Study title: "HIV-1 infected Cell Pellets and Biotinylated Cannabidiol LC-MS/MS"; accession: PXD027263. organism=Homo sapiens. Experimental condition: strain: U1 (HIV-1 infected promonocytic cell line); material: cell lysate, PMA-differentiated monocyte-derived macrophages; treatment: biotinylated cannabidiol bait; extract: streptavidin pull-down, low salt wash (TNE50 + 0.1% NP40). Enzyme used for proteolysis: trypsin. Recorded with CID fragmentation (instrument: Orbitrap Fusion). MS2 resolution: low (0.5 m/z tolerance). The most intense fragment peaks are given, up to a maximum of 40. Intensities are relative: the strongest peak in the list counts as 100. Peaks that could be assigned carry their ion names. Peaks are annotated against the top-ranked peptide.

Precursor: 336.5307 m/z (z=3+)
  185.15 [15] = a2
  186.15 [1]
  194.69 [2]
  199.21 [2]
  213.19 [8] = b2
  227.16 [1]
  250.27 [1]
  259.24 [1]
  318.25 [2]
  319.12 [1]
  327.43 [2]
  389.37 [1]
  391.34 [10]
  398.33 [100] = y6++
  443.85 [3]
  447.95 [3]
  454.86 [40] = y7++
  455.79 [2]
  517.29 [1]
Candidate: VLYDEIKK
Chance of being right: 50%
Not ruled out: VLYDELKK (confidence 50%)